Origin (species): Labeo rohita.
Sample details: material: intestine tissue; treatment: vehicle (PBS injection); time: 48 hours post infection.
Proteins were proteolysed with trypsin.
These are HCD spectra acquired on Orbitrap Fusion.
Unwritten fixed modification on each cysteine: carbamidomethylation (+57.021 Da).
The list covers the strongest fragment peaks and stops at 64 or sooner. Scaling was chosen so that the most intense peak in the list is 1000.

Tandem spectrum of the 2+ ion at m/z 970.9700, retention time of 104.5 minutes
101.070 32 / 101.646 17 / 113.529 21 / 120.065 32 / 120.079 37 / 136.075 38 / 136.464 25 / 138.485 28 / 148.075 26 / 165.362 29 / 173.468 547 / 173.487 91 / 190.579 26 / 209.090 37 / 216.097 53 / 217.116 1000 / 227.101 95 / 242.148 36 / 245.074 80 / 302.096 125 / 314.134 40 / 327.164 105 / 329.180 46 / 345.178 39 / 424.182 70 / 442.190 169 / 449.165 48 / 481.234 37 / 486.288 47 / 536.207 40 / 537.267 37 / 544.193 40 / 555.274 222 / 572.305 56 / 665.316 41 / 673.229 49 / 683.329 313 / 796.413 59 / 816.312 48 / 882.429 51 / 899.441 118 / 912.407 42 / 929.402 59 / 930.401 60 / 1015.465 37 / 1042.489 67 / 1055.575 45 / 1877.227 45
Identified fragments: Imm-Q (101.07) | y1 (120.07) | Imm-F (120.08) | Imm-Y (136.08) | int(PE-H2O) (209.09) | int(SQ) (216.10) | y2 (217.12) | int(PE) (227.10) | int(QI) (242.15) | b2 (245.07) | b3 (302.10) | int(PES) (314.13) | y3-H2O (327.16) | int(SQI) (329.18) | y3 (345.18) | int(PESQ) (442.19) | b4 (449.17) | int(PESQI) (555.27) | int(PESQIQ) (683.33) | b7 (816.31) | y8-NH3 (882.43) | y8 (899.44) | b8 (929.40) | b8 M+1 (930.40) | b9 (1042.49)
Likeliest peptide: DEGFYGFLLPESQIQPT (99%)
Mods: none | Share of listed intensity explained: 67% | Backbone bonds with an ion: 9 of 16 | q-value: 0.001 | Cleavage: one end was not made by the enzyme | Order not fixed by the main ion series: D1-E2, Y5-F7, P10-I14